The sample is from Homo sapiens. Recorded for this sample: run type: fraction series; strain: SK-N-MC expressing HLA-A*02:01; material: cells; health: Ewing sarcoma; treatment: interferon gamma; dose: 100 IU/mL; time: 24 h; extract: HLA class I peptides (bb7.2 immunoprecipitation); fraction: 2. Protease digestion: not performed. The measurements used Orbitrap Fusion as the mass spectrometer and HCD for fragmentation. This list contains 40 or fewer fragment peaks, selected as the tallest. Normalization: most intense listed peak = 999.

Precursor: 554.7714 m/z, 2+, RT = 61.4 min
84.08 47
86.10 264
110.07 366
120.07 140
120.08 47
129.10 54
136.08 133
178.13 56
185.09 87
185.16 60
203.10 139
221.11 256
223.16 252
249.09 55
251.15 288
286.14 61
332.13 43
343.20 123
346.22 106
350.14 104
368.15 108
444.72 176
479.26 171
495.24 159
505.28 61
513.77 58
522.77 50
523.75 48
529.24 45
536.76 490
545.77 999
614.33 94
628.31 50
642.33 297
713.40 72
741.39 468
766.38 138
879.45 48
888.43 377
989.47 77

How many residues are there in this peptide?
Residues: 9.

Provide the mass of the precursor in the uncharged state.
Multiplying (m/z − 1.00728) by 2 gives a neutral mass of 1107.528 Da.

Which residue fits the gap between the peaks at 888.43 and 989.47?
For a gap of 101.04, the match is threonine (T), with residue mass 101.05.

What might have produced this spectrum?
1. HLLDYVM(+15.99)TT, probability 99%

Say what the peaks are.
precursor-H2O^2+ 545.77
b(6) 741.39
b(7) 888.43
immonium H 110.07
b(5) 642.33
b(2) 251.15
immonium L/I 86.10
y(2) 221.11
a(2) 223.16
b(7)^2+ 444.72
b(4) 479.26
b(8)^2+ 495.24
y(1) 120.07
y(2)-H2O 203.10
immonium Y 136.08
y(3) 368.15
b(3)-H2O 346.22
y(3)-H2O 350.14
a(5) 614.33
b(8) 989.47
a(6) 713.40
int(M(+15.99)T) 249.09
precursor-CH4SO^2+ 522.77

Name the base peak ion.
It is precursor-H2O^2+ at m/z 545.77: the whole peptide after loss of water.